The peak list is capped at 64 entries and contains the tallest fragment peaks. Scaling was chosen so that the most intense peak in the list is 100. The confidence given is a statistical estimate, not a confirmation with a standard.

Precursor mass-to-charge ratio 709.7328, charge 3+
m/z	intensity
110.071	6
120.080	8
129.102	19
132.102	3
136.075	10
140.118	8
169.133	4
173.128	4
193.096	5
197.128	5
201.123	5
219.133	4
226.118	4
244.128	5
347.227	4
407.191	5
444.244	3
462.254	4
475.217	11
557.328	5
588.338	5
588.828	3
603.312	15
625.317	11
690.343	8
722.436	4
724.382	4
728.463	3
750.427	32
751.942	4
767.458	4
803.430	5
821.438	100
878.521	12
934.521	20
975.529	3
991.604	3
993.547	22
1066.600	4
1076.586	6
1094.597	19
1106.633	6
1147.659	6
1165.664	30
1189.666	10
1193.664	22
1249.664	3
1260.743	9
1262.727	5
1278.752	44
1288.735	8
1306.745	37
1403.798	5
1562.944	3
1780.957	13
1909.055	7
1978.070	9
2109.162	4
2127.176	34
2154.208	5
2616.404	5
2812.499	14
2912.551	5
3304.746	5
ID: GYLRFLKDTVLPVYDKSL
Estimated confidence: 99%
Other possibilities: none close
Modified residues: none
Calculated monoisotopic mass: 2126.1776 Da
Precursor error: -0.5 ppm
Explained intensity: 80%
Cleavages seen: 12 of 17
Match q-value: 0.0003
Protein: Apolipoprotein B (APOB, E1BNR0)
Position in protein: 3659-3676
Stretches of unproven order: G1-L6
Fragment ions:
- 821.438: y(7)
- 1278.752: a(11)
- 1306.745: b(11)
- 2127.176: p
- 750.427: b(6)
- 1165.664: a(10)
- 1193.664: b(10)
- 993.547: b(8)
- 934.521: y(8)
- 1094.597: b(9)
- 603.312: int(PVYDK)
- 1780.957: b(15)
- 878.521: b(7)
- 625.317: y(5)
- 475.217: int(PVYD)
- 136.075: immonium Y
- 1978.070: b(17)-H2O
- 120.080: immonium F
- 690.343: int(PVYDKS)
- 1288.735: b(11)-H2O
- 1909.055: b(16)
- 1076.586: b(9)-H2O
- 197.128: int(PV)
- 803.430: y(7)-H2O
- 407.191: int(YDK)
- 244.128: int(KD)
- 1403.798: b(12)
- 201.123: y(2)-H2O
- 193.096: a(2)
- 169.133: int(PV-CO)
- 347.227: y(3)
- 219.133: y(2)
- 462.254: y(4)
- 1066.600: a(9)
- 724.382: y(6)
- 722.436: a(6)
- 751.942: b(13)^2
- 975.529: b(8)-H2O
- 444.244: y(4)-H2O
- 132.102: y(1)
- 588.828: b(10)-NH3^2
- 1249.664: y(11)

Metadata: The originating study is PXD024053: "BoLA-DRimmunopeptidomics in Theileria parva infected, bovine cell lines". The analysed material came from Bos taurus. Keep in mind that nobody digested this sample with a protease before measuring it.